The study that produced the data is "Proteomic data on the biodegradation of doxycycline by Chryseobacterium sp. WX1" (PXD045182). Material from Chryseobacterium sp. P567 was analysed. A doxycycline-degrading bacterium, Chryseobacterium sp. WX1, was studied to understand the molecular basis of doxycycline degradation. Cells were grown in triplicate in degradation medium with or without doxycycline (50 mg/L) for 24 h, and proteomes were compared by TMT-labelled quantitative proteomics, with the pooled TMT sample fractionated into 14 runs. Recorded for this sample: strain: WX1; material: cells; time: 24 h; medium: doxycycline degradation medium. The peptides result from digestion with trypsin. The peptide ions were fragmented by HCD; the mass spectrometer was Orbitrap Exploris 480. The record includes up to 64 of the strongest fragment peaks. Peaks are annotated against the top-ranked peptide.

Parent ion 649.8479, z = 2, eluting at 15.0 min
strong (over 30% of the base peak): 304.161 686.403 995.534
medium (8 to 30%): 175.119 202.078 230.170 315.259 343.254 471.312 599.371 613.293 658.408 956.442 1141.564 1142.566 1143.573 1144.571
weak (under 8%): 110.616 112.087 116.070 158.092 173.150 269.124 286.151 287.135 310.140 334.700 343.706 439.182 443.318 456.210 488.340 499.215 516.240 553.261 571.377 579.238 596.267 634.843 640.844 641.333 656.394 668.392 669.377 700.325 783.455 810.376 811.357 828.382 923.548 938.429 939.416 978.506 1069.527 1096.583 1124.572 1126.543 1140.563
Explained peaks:
m/z 175.119: y1+
m/z 304.161: y2+
m/z 516.240: y4+
m/z 613.293: y5+
m/z 700.325: y6+
m/z 828.382: y7+
m/z 956.442: y8+
m/z 343.254: b1+
m/z 471.312: b2+
m/z 599.371: b3+
m/z 686.403: b4+
m/z 783.455: b5+
m/z 995.534: b7+
m/z 1124.572: b8+
m/z 158.092: y1-NH3+
m/z 286.151: y2-H2O+
m/z 287.135: y2-NH3+
m/z 499.215: y4-NH3+
m/z 596.267: y5-NH3+
m/z 810.376: y7-H2O+
m/z 811.357: y7-NH3+
m/z 938.429: y8-H2O+
m/z 939.416: y8-NH3+
m/z 668.392: b4-H2O+
m/z 669.377: b4-NH3+
m/z 978.506: b7-NH3+
m/z 315.259: a1+
m/z 443.318: a2+
m/z 571.377: a3+
m/z 658.408: a4+
m/z 1096.583: a8+
m/z 640.844: parent-H2O++
m/z 641.333: parent-NH3++
m/z 310.140: internal PPD
m/z 439.182: internal PPDE
m/z 112.087: immonium R-NH3
m/z 230.170: cleaved tag
Interpretation: [+229.1629]-LQQSPPDER (prob. 99%)
Formula: C52[13C]4H92N15[15N]O19
Share of listed intensity explained: 79%
Bond coverage: 7 of 8
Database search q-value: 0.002